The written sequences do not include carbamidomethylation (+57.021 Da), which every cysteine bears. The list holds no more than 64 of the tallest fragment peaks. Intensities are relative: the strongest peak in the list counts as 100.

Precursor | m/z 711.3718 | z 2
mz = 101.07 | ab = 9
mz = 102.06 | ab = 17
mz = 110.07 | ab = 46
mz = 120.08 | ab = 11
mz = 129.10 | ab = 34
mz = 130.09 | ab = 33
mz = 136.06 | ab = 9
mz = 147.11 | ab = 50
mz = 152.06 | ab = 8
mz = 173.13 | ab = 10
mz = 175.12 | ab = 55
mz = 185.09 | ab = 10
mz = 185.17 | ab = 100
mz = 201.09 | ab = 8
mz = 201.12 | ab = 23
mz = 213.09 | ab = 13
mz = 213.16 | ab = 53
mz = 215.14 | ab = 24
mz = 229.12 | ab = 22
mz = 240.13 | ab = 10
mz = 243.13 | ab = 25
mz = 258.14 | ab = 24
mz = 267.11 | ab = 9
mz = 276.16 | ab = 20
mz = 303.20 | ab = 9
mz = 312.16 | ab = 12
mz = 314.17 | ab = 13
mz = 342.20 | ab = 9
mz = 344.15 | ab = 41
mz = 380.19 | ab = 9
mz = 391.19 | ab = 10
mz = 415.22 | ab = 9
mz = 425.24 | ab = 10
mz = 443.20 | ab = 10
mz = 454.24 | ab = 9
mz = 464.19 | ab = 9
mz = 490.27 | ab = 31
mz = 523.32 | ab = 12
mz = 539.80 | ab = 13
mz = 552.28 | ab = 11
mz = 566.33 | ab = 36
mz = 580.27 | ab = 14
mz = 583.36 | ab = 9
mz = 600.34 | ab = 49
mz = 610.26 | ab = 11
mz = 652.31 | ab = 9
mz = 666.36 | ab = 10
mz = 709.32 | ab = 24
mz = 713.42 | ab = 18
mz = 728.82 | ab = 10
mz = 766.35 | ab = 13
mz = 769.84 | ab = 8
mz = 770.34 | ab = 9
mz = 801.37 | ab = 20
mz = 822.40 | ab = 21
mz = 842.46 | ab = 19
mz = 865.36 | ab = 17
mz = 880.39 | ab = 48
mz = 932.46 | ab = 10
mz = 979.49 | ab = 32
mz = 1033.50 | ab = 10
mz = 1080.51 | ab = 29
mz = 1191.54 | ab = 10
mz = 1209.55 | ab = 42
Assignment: VEDVHELPGGIEK - very high, 99%
Mods: none; Elemental formula: C62H100N16O22; Monoisotopic mass: 1420.7198 Da; Backbone bonds with an ion: 9 of 12; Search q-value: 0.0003; From protein: Protein arginine N-methyltransferase 1 (prmt-1, Q9U2X0); Order taken from the database: V1-E2, P8-G10
Fragment annotation: [(147.11, "y1"), (276.16, "y2"), (600.34, "y6"), (713.42, "y7"), (842.46, "y8"), (490.27, "y9^2"), (539.80, "y10^2"), (229.12, "b2"), (344.15, "b3"), (580.27, "b5"), (709.32, "b6"), (822.40, "b7"), (1033.50, "b10"), (129.10, "y1-H2O"), (130.09, "y1-NH3"), (258.14, "y2-H2O"), (201.12, "a2"), (552.28, "a5"), (380.19, "HEL internal"), (102.06, "imm. E"), (110.07, "imm. H")]
Probably mixed in: LVETVNNNFSER, charge 2, m/z 711.36; its peaks: y1 175.12, b2 213.16, b3 342.20, y5 652.31, y6 766.35, y7 880.39, y9 1080.51, y10 1209.55

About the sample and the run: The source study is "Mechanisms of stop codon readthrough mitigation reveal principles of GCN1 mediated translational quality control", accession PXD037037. Species listed for the study: Caenorhabditis elegans and Homo sapiens. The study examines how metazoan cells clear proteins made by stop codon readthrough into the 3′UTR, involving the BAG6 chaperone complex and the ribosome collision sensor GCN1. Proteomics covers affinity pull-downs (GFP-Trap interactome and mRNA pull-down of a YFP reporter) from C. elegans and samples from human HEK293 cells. Proteins were digested with trypsin. Acquisition details: instrument Q Exactive HF, fragmentation HCD.